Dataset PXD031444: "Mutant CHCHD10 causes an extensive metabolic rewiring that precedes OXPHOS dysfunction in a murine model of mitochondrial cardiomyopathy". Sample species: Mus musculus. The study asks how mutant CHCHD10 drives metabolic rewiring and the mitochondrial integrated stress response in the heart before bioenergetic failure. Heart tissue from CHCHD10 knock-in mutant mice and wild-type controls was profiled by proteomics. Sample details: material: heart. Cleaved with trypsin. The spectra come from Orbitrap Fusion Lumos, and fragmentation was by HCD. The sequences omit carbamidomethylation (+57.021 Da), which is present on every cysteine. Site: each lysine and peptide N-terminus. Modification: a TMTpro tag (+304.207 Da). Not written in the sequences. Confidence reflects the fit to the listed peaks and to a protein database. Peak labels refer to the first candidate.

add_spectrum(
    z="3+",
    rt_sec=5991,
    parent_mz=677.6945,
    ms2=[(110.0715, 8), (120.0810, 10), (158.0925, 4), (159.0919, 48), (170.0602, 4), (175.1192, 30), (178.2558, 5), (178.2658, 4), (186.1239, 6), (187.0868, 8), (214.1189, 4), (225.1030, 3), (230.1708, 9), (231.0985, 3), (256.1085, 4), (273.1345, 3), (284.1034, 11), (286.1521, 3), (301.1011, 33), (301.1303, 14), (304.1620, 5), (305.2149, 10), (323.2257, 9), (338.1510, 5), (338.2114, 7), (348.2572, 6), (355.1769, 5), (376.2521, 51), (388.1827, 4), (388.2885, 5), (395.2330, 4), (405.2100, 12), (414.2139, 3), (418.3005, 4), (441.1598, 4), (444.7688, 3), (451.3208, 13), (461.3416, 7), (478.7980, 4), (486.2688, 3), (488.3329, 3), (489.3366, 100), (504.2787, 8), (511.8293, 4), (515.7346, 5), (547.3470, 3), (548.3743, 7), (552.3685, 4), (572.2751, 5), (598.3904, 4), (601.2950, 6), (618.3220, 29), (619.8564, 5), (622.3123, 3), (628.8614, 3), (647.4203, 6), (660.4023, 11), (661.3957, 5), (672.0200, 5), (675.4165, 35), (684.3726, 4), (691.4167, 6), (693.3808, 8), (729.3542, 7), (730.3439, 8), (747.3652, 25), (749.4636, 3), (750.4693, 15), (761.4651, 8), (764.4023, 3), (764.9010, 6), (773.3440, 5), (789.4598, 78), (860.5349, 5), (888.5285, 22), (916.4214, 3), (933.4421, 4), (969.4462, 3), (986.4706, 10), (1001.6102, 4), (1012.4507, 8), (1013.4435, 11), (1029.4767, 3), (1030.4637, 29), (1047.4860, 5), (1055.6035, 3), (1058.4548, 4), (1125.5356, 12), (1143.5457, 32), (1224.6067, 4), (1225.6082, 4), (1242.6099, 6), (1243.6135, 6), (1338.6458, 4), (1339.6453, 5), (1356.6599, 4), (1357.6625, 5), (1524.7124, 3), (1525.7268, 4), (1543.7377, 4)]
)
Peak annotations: {"y(1)": 175.1192, "y(2)": 304.1620, "y(3)": 405.2100, "y(4)": 504.2787, "y(5)": 618.3220, "y(6)": 747.3652, "y(7)": 933.4421, "y(8)": 1030.4637, "y(8)++": 515.7346, "y(9)": 1143.5457, "y(9)++": 572.2751, "y(10)": 1242.6099, "y(11)": 1356.6599, "b(1)": 376.2521, "b(2)": 489.3366, "b(3)": 675.4165, "b(4)": 789.4598, "b(5)": 888.5285, "b(6)": 1001.6102, "y(1)-NH3": 158.0925, "y(2)-H2O": 286.1521, "y(3)-NH3": 388.1827, "y(4)-H2O": 486.2688, "y(5)-NH3": 601.2950, "y(6)-H2O": 729.3542, "y(6)-NH3": 730.3439, "y(7)-NH3": 916.4214, "y(8)-H2O": 1012.4507, "y(8)-NH3": 1013.4435, "y(9)-H2O": 1125.5356, "y(10)-H2O": 1224.6067, "y(11)-H2O": 1338.6458, "a(1)": 348.2572, "a(2)": 461.3416, "a(3)": 647.4203, "a(4)": 761.4651, "a(5)": 860.5349, "prec-NH3+++": 672.0200, "internal-NV-CO": 186.1239, "internal-NV": 214.1189, "internal-TE": 231.0985, "internal-N(-nh3)W-CO": 256.1085, "internal-WN-CO": 273.1345, "internal-N(-nh3)W": 284.1034, "internal-WN": 301.1303, "internal-IWN": 414.2139, "imm W": 159.0919, "cleaved tag": 305.2149, "y(10)-H2O isotope": 1225.6082, "y(10) isotope": 1243.6135, "y(11)-H2O isotope": 1339.6453, "y(11) isotope": 1357.6625}
Sequence: AIWNVIN(-nh3)WENVTER
Match probability: 75%
Not ruled out: something else [25%]